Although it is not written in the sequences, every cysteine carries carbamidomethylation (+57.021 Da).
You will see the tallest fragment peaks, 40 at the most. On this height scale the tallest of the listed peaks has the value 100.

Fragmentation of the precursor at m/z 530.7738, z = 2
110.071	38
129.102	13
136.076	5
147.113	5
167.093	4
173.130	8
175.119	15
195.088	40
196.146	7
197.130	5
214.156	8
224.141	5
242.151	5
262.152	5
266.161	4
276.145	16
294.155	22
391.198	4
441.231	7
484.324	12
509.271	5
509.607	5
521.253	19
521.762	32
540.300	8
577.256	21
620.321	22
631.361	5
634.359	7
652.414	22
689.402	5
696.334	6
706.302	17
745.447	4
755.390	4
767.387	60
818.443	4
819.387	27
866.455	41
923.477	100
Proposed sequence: HGVFVGSAMR
Conf.: 99%
Other possibilities: -
Monoisotopic mass: 1059.5284 Da; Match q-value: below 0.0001; From protein: Phosphoenolpyruvate carboxykinase [GTP], mitochondrial (PCK2, Q16822); Protein's organism: Homo sapiens; Residues the ladder does not order: G6-A8
Identified fragments: y1 = 175.119, y5 = 521.253, y6 = 620.321, y7 = 767.387, y8 = 866.455, y9 = 923.477, b2 = 195.088, b3 = 294.155, b4 = 441.231, b5 = 540.300, b8 = 755.390, b3-H2O = 276.145, a2 = 167.093, a3 = 266.161, precursor-H2O^2+ = 521.762, FVGS internal = 391.198, immonium H = 110.071

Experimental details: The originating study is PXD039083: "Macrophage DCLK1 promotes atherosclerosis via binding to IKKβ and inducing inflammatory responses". The sample was sourced from Homo sapiens. The sample: strain: HEK293T; material: cell lysate immunoprecipitate; genotype: Flag-DCLK1 overexpression; extract: co-immunoprecipitation. Digested with trypsin. The measurements used Q Exactive Plus as the mass spectrometer and HCD for fragmentation.